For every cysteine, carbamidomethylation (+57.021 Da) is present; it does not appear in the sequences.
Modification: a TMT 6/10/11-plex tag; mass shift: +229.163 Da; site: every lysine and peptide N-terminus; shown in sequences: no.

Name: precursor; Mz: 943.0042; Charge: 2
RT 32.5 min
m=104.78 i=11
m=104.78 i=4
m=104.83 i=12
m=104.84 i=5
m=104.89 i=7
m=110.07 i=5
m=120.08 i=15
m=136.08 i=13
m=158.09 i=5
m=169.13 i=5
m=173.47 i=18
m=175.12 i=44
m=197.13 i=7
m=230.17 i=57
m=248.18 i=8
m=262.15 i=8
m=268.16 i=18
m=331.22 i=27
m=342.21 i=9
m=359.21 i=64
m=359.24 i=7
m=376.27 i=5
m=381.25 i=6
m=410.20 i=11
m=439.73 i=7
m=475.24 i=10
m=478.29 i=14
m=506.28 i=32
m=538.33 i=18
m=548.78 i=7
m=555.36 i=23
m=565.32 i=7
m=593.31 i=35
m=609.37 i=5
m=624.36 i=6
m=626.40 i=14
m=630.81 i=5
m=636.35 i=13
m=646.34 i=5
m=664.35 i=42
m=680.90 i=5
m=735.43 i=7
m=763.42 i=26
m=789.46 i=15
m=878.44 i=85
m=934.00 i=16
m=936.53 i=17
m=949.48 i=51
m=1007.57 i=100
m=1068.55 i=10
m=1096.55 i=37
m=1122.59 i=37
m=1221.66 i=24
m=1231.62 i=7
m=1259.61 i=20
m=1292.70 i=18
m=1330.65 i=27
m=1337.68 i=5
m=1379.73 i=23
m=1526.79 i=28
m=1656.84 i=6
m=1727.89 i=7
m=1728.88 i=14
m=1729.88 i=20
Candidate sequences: {"EFSAVDAFYAPVALR": "99%"}
PTMs: only the fixed ones
Chemical formula: C86[13C]4H134N19[15N]O24
Mass error: -2.4 ppm
Matched intensity: 82%
Backbone bonds with an ion: 12 of 14
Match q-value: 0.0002
From protein: GST N-terminal domain-containing protein (CTHT_0061770, G0SFE6)
Residues: 502-516
Measured neutral mass: 1883.994 Da
Marked peaks: 1007.57 is y9, 878.44 is b6, 359.21 is b1, 230.17 is tag ion, 949.48 is b7, 175.12 is y1, 664.35 is b4, 1122.59 is y10, 1096.55 is b8, 593.31 is b3, 506.28 is b2, 1330.65 is b10, 331.22 is a1, 763.42 is b5, 1221.66 is y11, 555.36 is y5, 1379.73 is y13, 1259.61 is b9, 538.33 is y5-NH3, 268.16 is int(APV), 1292.70 is y12, 936.53 is y8, 934.00 is precursor-H2O²⁺, 789.46 is y7, 120.08 is imm F, 626.40 is y6, 478.29 is a2, 136.08 is imm Y, 636.35 is a4, 1068.55 is a8, 342.21 is y3-NH3, 359.24 is y3, 735.43 is a5, 197.13 is int(PV), 565.32 is a3, 1231.62 is a9, 381.25 is int(PVAL), 169.13 is int(PV-CO), 646.34 is b4-H2O, 158.09 is y1-NH3, 609.37 is y6-NH3

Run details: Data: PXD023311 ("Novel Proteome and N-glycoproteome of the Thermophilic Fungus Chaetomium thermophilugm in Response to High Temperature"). The analysed material came from Thermochaetoides thermophila. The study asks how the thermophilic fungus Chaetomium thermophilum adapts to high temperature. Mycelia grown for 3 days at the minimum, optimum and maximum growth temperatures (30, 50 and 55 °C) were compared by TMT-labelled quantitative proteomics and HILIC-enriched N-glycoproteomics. Recorded for this sample: strain: CGMCC 3.17990; material: mycelium; medium: CCM medium; time: 3 days growth; temperature: 30, 50 and 55 °C mixed in one TMT set; fraction: 9. Digestion of the proteins employed trypsin. Instrument = Q Exactive Plus; fragmentation = HCD.